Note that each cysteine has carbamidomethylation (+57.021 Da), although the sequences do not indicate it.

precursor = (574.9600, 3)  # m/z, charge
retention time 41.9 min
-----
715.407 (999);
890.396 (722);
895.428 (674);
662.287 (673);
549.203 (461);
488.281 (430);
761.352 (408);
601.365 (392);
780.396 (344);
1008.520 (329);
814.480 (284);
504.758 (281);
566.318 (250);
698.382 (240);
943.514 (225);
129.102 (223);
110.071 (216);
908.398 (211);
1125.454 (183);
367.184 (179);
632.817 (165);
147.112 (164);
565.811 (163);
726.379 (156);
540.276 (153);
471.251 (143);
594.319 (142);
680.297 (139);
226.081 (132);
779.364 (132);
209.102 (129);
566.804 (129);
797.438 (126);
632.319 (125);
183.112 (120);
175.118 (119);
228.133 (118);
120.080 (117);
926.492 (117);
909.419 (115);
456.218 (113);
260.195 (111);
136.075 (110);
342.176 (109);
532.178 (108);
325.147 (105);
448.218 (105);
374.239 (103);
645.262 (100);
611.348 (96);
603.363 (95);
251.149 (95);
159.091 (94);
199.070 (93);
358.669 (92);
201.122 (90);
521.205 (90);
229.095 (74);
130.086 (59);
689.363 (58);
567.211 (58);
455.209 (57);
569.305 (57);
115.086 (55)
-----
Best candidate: ENDAHLVEVNLNNIK via the M+1 peak
Confidence: strong
Bonds covered: 10 of 14 | Organism: Homo sapiens | Observed mass: 1721.858 Da (M+1 peak) | Residues the ladder does not order: E1-H5
Ion assignments:
-----
715.407 (999) (y6);
890.396 (722) (b8-H2O);
895.428 (674) (unknown);
662.287 (673) (b6-H2O);
549.203 (461) (b5-H2O);
488.281 (430) (y4);
761.352 (408) (b7-H2O);
601.365 (392) (y5);
780.396 (344) (unknown);
1008.520 (329) (unknown);
814.480 (284) (y7);
504.758 (281) (unknown);
566.318 (250) (unknown);
698.382 (240) (y6-NH3);
943.514 (225) (y8);
129.102 (223) (y1-H2O);
110.071 (216) (H immonium);
908.398 (211) (b8);
1125.454 (183) (unknown);
367.184 (179) (unknown);
632.817 (165) (unknown);
147.112 (164) (y1);
565.811 (163) (unknown);
726.379 (156) (unknown);
540.276 (153) (unknown);
471.251 (143) (y4-NH3);
594.319 (142) (unknown);
680.297 (139) (b6);
226.081 (132) (b2-H2O);
779.364 (132) (b7);
209.102 (129) (AH internal);
566.804 (129) (unknown);
797.438 (126) (y7-NH3);
632.319 (125) (unknown);
183.112 (120) (unknown);
175.118 (119) (unknown);
228.133 (118) (NL internal);
120.080 (117) (unknown);
926.492 (117) (y8-NH3);
909.419 (115) (unknown);
456.218 (113) (NLNN internal);
260.195 (111) (y2);
136.075 (110) (unknown);
342.176 (109) (NLN internal);
532.178 (108) (unknown);
325.147 (105) (unknown);
448.218 (105) (unknown);
374.239 (103) (y3);
645.262 (100) (unknown);
611.348 (96) (unknown);
603.363 (95) (unknown);
251.149 (95) (HL internal);
159.091 (94) (unknown);
199.070 (93) (unknown);
358.669 (92) (unknown);
201.122 (90) (unknown);
521.205 (90) (unknown);
229.095 (74) (unknown);
130.086 (59) (y1-NH3);
689.363 (58) (unknown);
567.211 (58) (b5);
455.209 (57) (unknown);
569.305 (57) (unknown);
115.086 (55) (unknown)
-----

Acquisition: Origin (species): Homo sapiens. Digestion of the proteins employed trypsin. Fragment ions were generated by HCD.